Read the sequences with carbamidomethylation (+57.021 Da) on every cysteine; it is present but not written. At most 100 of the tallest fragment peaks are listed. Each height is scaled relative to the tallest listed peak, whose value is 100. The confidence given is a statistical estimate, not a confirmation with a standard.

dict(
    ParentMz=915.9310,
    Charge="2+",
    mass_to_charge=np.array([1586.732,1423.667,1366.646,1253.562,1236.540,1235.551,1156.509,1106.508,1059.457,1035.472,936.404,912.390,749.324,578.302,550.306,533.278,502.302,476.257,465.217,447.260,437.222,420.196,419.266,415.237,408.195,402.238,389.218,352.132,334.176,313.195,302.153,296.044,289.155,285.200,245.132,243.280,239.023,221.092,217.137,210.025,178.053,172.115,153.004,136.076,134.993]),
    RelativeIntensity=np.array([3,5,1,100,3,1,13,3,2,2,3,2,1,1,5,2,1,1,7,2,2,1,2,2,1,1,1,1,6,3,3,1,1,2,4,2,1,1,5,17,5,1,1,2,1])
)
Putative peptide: MLYGLPPFYCRDVAE
Match confidence: confident
Other contenders: none close
Modifications: only the fixed ones
Chemical formula: C84H123N19O23S2
Calculated monoisotopic mass: 1829.8481 Da
Bonds covered: 8 of 14
Source protein: Serine/threonine-protein kinase Sgk3 (SGK3, Q96BR1)
Location: 354-368
Taxon: Homo sapiens
Observed mass: 1829.847 Da
Identified fragments: 749.324: y6 | 912.390: y7 | 1059.457: y8 | 1156.509: y9 | 1253.562: y10 | 1366.646: y11 | 1423.667: y12 | 1586.732: y13 | 245.132: b2 | 408.195: b3 | 465.217: b4 | 578.302: b5 | 1235.551: y10-18 | 1236.540: y10-17 | 217.137: a2 | 437.222: a4 | 550.306: a5 | 221.092: internal YG | 334.176: internal LYG | 447.260: internal LYGL | 136.076: imm. Y

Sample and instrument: Taxon: Homo sapiens. Experimental condition: strain: Sf9 insect cells (expression host); material: purified recombinant Sgk3 protein; extract: GluC digest. The proteins had been digested by Glu-C. Mass spectrometer: Q Exactive. Fragments with a clear isotope pattern were recalculated as singly charged ions.